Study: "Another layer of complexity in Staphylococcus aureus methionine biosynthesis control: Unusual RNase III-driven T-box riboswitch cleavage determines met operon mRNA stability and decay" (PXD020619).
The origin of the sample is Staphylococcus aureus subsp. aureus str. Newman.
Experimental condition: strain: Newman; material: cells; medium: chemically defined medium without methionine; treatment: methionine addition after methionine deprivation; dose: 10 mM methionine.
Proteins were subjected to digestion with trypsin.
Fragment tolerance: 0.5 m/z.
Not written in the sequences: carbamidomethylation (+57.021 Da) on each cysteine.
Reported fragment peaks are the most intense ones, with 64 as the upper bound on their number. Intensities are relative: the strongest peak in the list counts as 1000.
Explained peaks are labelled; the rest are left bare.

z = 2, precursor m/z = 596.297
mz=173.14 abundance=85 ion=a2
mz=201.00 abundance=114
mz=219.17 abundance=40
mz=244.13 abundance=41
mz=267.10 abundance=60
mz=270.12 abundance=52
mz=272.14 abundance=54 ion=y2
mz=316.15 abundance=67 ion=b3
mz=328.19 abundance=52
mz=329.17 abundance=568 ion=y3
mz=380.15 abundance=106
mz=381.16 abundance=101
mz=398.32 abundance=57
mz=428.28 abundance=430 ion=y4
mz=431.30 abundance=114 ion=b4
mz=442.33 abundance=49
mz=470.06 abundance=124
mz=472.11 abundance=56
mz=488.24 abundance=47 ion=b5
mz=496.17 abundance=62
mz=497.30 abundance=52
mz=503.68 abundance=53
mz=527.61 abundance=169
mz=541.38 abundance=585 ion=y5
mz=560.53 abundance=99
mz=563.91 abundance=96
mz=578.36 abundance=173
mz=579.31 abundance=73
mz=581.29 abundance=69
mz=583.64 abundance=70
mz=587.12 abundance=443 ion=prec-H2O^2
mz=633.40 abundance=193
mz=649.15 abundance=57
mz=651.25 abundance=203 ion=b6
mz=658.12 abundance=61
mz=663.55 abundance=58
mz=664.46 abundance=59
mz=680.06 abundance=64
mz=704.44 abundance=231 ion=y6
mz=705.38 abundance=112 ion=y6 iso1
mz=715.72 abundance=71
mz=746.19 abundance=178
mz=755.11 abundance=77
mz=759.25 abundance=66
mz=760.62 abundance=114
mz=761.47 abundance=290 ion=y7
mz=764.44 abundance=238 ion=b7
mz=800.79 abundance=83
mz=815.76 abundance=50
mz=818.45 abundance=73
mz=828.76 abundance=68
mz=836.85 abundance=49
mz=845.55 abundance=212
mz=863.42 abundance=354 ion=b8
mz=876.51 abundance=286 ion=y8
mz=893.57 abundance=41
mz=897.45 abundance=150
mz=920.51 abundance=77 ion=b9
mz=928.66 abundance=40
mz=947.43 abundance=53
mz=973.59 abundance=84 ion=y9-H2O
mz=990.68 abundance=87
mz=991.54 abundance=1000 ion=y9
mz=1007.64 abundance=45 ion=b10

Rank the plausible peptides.
1. SLDDGYLVGSR[+10.0083] (prob. 99%)

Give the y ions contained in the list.
y2, y3, y4, y5, y6, y7, y8 and y9.

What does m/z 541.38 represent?
m/z 541.38 corresponds to y5, i.e. the last 5 residues (LVGSR), charge 1+.